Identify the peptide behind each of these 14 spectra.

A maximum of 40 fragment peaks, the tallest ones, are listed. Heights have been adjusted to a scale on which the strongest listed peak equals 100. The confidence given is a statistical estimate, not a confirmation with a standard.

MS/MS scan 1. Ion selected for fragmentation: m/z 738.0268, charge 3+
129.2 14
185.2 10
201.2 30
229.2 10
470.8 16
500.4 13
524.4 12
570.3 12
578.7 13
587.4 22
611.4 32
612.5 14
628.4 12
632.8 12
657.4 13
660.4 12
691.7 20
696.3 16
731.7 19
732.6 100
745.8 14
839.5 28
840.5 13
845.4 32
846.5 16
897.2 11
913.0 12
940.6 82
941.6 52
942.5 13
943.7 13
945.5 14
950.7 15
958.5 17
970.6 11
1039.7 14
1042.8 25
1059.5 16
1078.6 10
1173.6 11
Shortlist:
#1 KPTDGASSSNC[+125.0477]VTDISHLVR	strong, 90%
Organism: Homo sapiens
Neutral mass: 2211.059 Da
Annotated peaks: y4 = 524.4, y5 = 611.4, y7 = 839.5, y8 = 940.6, y8++ = 470.8, y9 = 1039.7, y11++ = 691.7, y19++ = 1042.8, b6 = 570.3, b7 = 657.4, b10 = 945.5, b11 = 1173.6, b11++ = 587.4, y5 M+1 = 612.5, y7 M+1 = 840.5, y8 M+1 = 941.6

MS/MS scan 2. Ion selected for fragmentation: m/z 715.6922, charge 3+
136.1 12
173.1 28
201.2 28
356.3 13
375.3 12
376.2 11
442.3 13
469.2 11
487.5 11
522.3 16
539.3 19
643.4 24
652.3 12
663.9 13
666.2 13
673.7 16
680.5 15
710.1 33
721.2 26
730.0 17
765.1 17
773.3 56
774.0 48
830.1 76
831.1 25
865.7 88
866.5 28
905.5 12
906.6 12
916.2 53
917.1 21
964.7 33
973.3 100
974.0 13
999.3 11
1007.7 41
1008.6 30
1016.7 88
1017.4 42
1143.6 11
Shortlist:
#1 ISNTAISISDHTALAQFC[+125.0477]K	strong, 90%
Organism: Homo sapiens
Neutral mass: 2144.055 Da
Annotated peaks: y2 = 375.3, y3 = 522.3, y7 = 905.5, y9 = 1143.6, y11++ = 673.7, y12++ = 730.0, y13++ = 773.3, y14++ = 830.1, y15++ = 865.7, y16++ = 916.2, y17++ = 973.3, y18++ = 1016.7, b2 = 201.2, y18-H2O++ = 1007.7, b5-H2O = 469.2, a2 = 173.1, y5 or y12-H2O++ = 721.2, precursor-H2O+++ = 710.1

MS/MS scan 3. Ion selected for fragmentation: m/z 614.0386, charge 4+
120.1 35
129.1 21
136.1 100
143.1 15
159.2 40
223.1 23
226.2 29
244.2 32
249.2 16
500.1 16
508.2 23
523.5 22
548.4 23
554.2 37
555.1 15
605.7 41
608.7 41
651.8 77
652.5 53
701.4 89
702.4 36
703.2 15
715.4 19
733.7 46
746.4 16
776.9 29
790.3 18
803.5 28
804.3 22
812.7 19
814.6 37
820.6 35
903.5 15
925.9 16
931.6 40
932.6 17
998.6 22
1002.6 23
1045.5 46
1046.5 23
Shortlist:
#1 KYFDFLSSYSAVNQGHC[+125.0477]HPK	strong, 90%
Organism: Homo sapiens
Neutral mass: 2452.125 Da
Annotated peaks: y2 = 244.2, y5 = 746.4, y6 = 803.5, y7 = 931.6, y8 = 1045.5, y8++ = 523.5, y10++ = 608.7, y11++ = 651.8, y12++ = 733.7, y13++ = 776.9, y14++ = 820.6, b4 = 554.2, b5 = 701.4, b6 = 814.6, y1-H2O = 129.1, y2-H2O = 226.2, imm. F = 120.1, imm. Y = 136.1, b4 M+1 = 555.1, b5 M+1 = 702.4, y7 M+1 = 932.6, y8 M+1 = 1046.5

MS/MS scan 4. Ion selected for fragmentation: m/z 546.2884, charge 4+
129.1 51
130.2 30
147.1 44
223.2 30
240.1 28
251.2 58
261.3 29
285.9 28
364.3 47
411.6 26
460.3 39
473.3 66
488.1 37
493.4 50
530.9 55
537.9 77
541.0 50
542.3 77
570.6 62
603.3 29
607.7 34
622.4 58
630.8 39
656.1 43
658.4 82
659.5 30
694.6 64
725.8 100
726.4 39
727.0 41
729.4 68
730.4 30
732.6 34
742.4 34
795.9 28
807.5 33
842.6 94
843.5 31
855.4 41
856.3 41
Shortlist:
#1 TDKQPLQKPSHC[+125.0477]TIYVAK	strong, 90%
Organism: Homo sapiens
Neutral mass: 2181.124 Da
Annotated peaks: y1 = 147.1, y6 = 694.6, y10++ = 622.4, y14++ = 855.4, b4 = 473.3, b5++ = 285.9, b11++ = 630.8, y1-H2O = 129.1, b16+++ or y16+++ = 656.1

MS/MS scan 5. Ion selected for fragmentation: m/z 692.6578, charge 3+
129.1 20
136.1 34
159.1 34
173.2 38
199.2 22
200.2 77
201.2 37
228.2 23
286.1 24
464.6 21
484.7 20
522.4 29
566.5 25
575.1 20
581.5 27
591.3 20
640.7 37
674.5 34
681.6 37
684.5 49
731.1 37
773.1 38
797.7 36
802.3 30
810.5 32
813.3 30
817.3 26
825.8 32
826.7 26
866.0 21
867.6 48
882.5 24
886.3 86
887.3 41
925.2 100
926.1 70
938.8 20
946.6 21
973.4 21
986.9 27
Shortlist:
#1 NLDSTTVAIHDEEIYC[+125.0477]K	strong, 90%
Organism: Homo sapiens
Neutral mass: 2074.952 Da
Annotated peaks: y8++ = 581.5, y12++ = 773.1, y14++ = 867.6, y15++ = 925.2, b2 = 228.2, b8 = 802.3, y1-H2O = 129.1, a2 = 200.2, imm. Y = 136.1

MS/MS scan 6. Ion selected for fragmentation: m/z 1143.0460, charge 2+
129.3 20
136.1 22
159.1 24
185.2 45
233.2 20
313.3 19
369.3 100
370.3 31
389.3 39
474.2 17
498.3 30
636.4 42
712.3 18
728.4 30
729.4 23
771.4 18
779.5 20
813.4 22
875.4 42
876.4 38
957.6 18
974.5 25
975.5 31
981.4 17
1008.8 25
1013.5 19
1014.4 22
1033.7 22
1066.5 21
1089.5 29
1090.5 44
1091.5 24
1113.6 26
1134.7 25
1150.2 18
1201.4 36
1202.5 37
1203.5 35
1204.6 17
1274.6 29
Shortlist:
#1 ALQSGQC[+125.0477]AGAALDVFTEEPPR	strong, 90%
Organism: Homo sapiens
Neutral mass: 2284.077 Da
Annotated peaks: y3 = 369.3, y4 = 498.3, y6 = 728.4, y7 = 875.4, y8 = 974.5, y9 = 1089.5, y10 = 1202.5, b2 = 185.2, b3 = 313.3, b7 = 813.4, y8-NH3 = 957.6, b11-NH3 = 1066.5, y3 M+1 = 370.3, y10 M+1 = 1203.5

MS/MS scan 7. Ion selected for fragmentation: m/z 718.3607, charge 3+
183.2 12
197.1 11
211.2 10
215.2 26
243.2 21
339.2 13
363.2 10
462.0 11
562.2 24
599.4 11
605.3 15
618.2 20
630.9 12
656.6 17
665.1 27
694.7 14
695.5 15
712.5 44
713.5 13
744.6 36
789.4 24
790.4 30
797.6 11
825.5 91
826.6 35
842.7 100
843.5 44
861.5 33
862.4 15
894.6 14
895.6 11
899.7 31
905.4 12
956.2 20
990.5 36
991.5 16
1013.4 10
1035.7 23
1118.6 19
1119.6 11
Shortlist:
#1 ELLNPVVEFVSHPSTTC[+125.0477]R	strong, 90%
Organism: Homo sapiens
Neutral mass: 2152.060 Da
Annotated peaks: y4 = 605.3, y6 = 789.4, y8 = 1013.4, y11++ = 694.7, y12++ = 744.6, y14++ = 842.7, y15++ = 899.7, y16++ = 956.2, b2 = 243.2, b8 = 894.6, b15++ = 825.5, a2 = 215.2, y14+++ or b10-H2O++ = 562.2, precursor-H2O+++ = 712.5

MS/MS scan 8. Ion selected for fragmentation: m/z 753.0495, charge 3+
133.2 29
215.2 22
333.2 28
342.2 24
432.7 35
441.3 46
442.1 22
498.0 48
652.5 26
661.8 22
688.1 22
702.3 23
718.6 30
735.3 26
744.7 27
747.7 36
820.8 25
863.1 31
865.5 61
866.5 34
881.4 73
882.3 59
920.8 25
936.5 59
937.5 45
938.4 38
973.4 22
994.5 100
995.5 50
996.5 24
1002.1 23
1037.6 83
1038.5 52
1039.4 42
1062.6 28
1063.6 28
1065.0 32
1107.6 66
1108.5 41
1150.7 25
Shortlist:
#1 HEDVC[+125.0477]TALLITAFNSLAWK	strong, 90%
Organism: Homo sapiens
Neutral mass: 2256.127 Da
Annotated peaks: y2 = 333.2, y6 = 718.6, y7 = 865.5, y8 = 936.5, y9 = 1037.6, y10 = 1150.7, b7 = 881.4, b7++ = 441.3, b8 = 994.5, b8++ = 498.0, b9 = 1107.6, b11++ = 661.8, b11-H2O++ = 652.5, b12-H2O++ = 688.1, y7 M+1 = 866.5, y8 M+1 = 937.5, b8 M+1 = 995.5, y9 M+1 = 1038.5, b9 M+1 = 1108.5

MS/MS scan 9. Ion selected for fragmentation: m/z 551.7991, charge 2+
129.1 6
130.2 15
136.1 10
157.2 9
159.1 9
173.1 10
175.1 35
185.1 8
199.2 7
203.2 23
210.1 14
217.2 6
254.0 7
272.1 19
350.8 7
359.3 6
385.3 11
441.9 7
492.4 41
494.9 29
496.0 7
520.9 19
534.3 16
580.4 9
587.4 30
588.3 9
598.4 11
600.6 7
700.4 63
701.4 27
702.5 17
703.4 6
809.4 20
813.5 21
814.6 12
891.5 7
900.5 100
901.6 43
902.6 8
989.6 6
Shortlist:
#1 TTSILC[+125.0477]LAR	strong, 90%
Organism: Homo sapiens
Neutral mass: 1101.584 Da
Annotated peaks: y3 = 359.3, y4 = 587.4, y5 = 700.4, y5++ = 350.8, y6 = 813.5, y7 = 900.5, b2 = 203.2, y1-H2O = 157.2, y7-H2O++ = 441.9, y8-H2O++ = 492.4, b2-H2O = 185.1, b3-H2O = 272.1, b4-H2O = 385.3, y1 or a2 = 175.1, y4 M+1 = 588.3, y5 M+1 = 701.4, y6 M+1 = 814.6, y7 M+1 = 901.6

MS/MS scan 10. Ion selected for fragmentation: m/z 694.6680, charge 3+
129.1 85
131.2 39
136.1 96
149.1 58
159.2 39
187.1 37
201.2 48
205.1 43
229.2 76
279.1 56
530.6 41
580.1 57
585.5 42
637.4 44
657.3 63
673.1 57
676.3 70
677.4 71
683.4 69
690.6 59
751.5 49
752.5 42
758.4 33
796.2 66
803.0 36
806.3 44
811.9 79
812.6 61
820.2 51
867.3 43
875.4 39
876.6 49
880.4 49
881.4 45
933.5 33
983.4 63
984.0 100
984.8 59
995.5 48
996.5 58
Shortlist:
#1 HC[+125.0477]IMQANAEYHQSILAK	strong, 90%
Organism: Homo sapiens
Neutral mass: 2080.982 Da
Annotated peaks: y10++ = 580.1, y11++ = 637.4, y12++ = 673.1, b13++ = 820.2, b14++ = 876.6, y1-H2O = 129.1, imm. Y = 136.1

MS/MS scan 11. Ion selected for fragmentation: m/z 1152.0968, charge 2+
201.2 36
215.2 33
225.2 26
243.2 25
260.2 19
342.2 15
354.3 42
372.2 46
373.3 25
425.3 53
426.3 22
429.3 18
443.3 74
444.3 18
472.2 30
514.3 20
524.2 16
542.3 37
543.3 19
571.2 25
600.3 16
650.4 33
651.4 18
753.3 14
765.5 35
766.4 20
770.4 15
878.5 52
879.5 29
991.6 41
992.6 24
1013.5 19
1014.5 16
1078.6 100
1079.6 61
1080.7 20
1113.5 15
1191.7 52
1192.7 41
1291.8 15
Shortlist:
#1 ELEAVC[+125.0477]QDVLSLLDNYLIK	strong, 90%
Organism: Homo sapiens
Neutral mass: 2302.179 Da
Annotated peaks: y2 = 260.2, y3 = 373.3, y5 = 650.4, y6 = 765.5, y7 = 878.5, y8 = 991.6, y9 = 1078.6, y10 = 1191.7, b2 = 243.2, b3 = 372.2, b4 = 443.3, b5 = 542.3, b6 = 770.4, b8 = 1013.5, b2-H2O = 225.2, b3-H2O = 354.3, b4-H2O = 425.3, b5-H2O = 524.2, a2 = 215.2, a5 = 514.3, b4 M+1 = 444.3, y5 M+1 = 651.4, y6 M+1 = 766.4, y7 M+1 = 879.5, y8 M+1 = 992.6, y9 M+1 = 1079.6, y10 M+1 = 1192.7

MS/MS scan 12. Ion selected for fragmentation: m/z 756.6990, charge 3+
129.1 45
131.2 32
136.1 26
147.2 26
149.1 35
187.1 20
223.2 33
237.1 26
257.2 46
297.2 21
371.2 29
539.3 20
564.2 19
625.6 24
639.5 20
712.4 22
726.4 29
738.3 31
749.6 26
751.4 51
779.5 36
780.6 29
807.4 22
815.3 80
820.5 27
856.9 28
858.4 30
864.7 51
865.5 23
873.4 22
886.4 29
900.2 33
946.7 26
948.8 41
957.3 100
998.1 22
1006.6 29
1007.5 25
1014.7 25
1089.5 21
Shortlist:
#1 GAQVNAVNQNGC[+125.0477]TPLHYAASK	strong, 90%
Organism: Homo sapiens
Neutral mass: 2267.075 Da
Annotated peaks: y1 = 147.2, y5 = 539.3, y8 = 886.4, y14++ = 815.3, y15++ = 864.7, y16++ = 900.2, y17++ = 957.3, y18++ = 1006.6, b2 = 129.1, b3 = 257.2, a8 = 726.4, imm. Y = 136.1

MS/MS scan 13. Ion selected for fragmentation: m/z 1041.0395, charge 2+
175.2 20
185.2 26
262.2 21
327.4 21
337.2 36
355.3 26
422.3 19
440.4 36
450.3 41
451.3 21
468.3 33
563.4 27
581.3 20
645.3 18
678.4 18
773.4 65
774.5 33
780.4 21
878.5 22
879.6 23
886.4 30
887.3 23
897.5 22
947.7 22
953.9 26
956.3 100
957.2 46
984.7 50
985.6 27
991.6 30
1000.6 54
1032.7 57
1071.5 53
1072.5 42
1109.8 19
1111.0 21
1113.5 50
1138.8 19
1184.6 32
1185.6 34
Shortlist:
#1 IGPSILNSDLANLGAEC[+125.0477]LR	strong, 90%
Organism: Homo sapiens
Neutral mass: 2080.064 Da
Annotated peaks: y1 = 175.2, y4 = 645.3, y6 = 773.4, y7 = 886.4, y8 = 1000.6, y9 = 1071.5, y10 = 1184.6, y17++ = 956.3, y18++ = 984.7, b4 = 355.3, b5 = 468.3, b6 = 581.3, b9 = 897.5, b4-H2O = 337.2, b5-H2O = 450.3, b6-H2O = 563.4, b7-NH3 = 678.4, b9-H2O = 879.6, a4 = 327.4, a5 = 440.4, y6 M+1 = 774.5, y9 M+1 = 1072.5

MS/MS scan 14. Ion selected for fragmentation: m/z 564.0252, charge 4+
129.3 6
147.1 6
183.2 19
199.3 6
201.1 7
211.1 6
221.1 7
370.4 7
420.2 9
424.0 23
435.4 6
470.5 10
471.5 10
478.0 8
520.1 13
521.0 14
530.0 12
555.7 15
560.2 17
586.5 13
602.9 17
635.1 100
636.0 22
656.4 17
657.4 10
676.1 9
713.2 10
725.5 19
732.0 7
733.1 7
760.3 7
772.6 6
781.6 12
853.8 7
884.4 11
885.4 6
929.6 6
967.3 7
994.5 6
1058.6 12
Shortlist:
#1 VAHSFNC[+125.0477]TPIEGM[+15.9949]LSHQLK	strong, 90%
Organism: Homo sapiens
Neutral mass: 2252.072 Da
Annotated peaks: y1 = 147.1, y6 = 725.5, y8 = 929.6, y9 = 1058.6, y9++ = 530.0, y10++ = 586.5, y11++ = 635.1, y11+++ = 424.0, b6 = 656.4, b7 = 884.4, y1-H2O = 129.3, y3-H2O = 370.4, y9-H2O++ = 521.0, b8-H2O = 967.3, b7 M+1 = 885.4

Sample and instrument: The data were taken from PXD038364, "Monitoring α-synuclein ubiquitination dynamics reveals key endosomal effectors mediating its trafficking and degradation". The sample was taken from Homo sapiens. Anti-alpha-synuclein immunoprecipitation, on-bead reduction, iodoacetamide alkylation, SMART Digest trypsin at 70°C; nanoLC on 50 cm EasySpray column, 60 min gradient; Orbitrap Fusion Lumos or Q Exactive, HCD with ion trap MS2, label-free MaxQuant quantification. Digestion was done with trypsin. Fragments were measured at unit resolution, so match them within 0.5 m/z.